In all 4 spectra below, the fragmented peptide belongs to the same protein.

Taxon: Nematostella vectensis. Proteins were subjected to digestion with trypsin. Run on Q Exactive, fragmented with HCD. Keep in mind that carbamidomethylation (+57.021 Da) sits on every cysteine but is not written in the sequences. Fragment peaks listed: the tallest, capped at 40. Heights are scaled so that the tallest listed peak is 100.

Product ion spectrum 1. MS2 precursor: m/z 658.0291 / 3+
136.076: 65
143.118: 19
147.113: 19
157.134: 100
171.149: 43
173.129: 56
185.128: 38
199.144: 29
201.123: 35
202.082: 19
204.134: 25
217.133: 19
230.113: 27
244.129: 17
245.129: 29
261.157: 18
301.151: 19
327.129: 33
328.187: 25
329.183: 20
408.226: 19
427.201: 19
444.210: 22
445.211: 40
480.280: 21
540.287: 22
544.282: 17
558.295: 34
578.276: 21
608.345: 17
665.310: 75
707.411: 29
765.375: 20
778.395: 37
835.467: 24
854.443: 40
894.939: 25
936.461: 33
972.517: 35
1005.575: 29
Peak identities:
- y1, 147.113
- y2, 204.134
- y4, 480.280
- y5, 608.345
- y6, 707.411
- y7, 835.467
- y9, 1005.575
- b2, 199.144
- b3, 328.187
- a2, 171.149
- int(PND), 327.129
- imm. Y, 136.076
Plausible peptides:
- VVELPNDSIGIQVQYLGK | 0.99
Apparently also in the isolation window: SLSNVLFGGYGTLSSGTGEK [z=3] - b2 201.123, y6 578.276, y7 665.310, y8 778.395, y10 936.461

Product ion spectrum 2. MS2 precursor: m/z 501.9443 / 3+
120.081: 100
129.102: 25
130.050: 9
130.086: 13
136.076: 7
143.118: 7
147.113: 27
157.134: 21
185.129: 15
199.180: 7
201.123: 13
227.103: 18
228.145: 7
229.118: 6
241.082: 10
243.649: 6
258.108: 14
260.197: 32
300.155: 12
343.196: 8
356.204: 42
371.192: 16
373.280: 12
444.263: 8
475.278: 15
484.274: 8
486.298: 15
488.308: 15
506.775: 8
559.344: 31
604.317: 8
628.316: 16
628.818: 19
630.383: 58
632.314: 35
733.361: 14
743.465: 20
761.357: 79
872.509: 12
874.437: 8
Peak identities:
- y1, 147.113
- y2, 260.197
- y3, 373.280
- y4, 488.308
- y5, 559.344
- y6, 630.383
- y7, 743.465
- y8, 872.509
- b2, 228.145
- b3, 356.204
- b5, 632.314
- b6, 761.357
- b7, 874.437
- y1-H2O, 129.102
- y1-NH3, 130.086
- a5, 604.317
- a6, 733.361
- int(LA-CO), 157.134
- int(LA), 185.129
- int(DL-CO), 201.123
- int(DL), 229.118
- int(AAD), 258.108
- int(ADL), 300.155
- int(LAAD), 371.192
- imm. F, 120.081
Plausible peptides:
- RAQFEELAADLLK | 0.99

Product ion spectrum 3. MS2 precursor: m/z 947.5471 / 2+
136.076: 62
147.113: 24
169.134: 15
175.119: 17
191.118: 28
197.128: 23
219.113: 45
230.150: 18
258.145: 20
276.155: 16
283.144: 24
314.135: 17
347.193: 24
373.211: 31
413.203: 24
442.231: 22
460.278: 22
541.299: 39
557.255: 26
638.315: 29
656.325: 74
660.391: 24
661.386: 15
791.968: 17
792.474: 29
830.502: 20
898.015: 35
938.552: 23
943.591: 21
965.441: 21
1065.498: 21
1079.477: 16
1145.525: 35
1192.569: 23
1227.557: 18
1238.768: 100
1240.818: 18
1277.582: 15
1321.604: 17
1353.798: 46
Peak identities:
- y1, 147.113
- y2, 276.155
- y3, 347.193
- y4, 460.278
- y6, 660.391
- y8, 830.502
- y9, 943.591
- y12, 1238.768
- y13, 1353.798
- y15 2+, 791.968
- y17 2+, 898.015
- b2, 197.128
- b4, 413.203
- b5, 541.299
- b6, 656.325
- y2-H2O, 258.145
- b6-H2O, 638.315
- a2, 169.134
- precursor-H2O 2+, 938.552
- int(TK), 230.150
- int(PDT), 314.135
- int(PDTK), 442.231
- int(PDTKD), 557.255
- y15 2+ isotope, 792.474
Plausible peptides:
- VPDTKDPVVLAVSILAEK | 0.99

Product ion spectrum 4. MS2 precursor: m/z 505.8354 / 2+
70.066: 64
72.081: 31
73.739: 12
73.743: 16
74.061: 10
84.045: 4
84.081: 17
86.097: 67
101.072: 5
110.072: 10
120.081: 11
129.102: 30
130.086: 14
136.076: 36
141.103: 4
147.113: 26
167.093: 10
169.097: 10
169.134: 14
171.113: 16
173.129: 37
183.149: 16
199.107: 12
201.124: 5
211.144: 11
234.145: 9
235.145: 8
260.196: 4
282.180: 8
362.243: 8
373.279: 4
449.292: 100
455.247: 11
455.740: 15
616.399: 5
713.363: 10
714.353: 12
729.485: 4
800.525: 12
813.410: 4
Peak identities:
- y1, 147.113
- y2, 260.196
- y3, 373.279
- y5, 616.399
- y6, 729.485
- y7, 800.525
- y8 2+, 449.292
- b2, 211.144
- b3, 282.180
- y1-H2O, 129.102
- y1-NH3, 130.086
- a2, 183.149
- int(PA-CO), 141.103
- int(PA), 169.097
- imm. P, 70.066
- imm. K-NH3, 84.081
- imm. L/I, 86.097
Plausible peptides:
- IPAIKDIIK | 0.99

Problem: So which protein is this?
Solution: Uncharacterized protein (NEMVEDRAFT_v1g233881, A7RFJ9).

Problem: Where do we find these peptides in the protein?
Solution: VVELPNDSIGIQVQYLGK (91-108), RAQFEELAADLLK (301-313), IPAIKDIIK (345-353), VPDTKDPVVLAVSILAEK (760-777).

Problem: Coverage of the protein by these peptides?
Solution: The peptides include 58 of the 843 residues of the protein (7%).